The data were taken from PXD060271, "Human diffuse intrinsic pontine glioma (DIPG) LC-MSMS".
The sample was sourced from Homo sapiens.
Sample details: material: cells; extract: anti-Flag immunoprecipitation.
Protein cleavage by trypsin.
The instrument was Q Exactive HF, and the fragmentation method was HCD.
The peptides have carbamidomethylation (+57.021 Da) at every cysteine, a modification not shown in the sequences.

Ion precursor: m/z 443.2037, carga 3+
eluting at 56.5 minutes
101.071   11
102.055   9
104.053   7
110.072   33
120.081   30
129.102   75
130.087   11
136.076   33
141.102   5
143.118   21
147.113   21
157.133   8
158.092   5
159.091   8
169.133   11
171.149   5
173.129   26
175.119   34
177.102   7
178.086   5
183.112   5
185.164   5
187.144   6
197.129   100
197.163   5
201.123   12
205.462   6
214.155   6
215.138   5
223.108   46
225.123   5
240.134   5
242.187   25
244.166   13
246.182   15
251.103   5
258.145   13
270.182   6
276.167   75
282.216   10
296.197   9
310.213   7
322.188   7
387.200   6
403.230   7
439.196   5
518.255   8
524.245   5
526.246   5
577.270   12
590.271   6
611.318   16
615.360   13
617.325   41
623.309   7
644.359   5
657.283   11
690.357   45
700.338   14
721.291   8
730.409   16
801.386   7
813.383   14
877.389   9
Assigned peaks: 175.119 -> y1 +R | 721.291 -> y5 | 877.389 -> y7 +GV | 439.196 -> y7 2+ | 251.103 -> b2 +SY | 158.092 -> y1-NH3 | 813.383 -> y7-CH4SO | 223.108 -> a2 | 104.053 -> imm(M) | 110.072 -> imm(H) | 136.076 -> imm(Y)
Top hit: SYTVGVMM(ox)MHR, 0.40; else SYTVGVMMM(ox)HR, 0.25; else SYTVGVM(ox)MMHR, 0.25
Organism: Homo sapiens
Observed mass: 1326.589 Da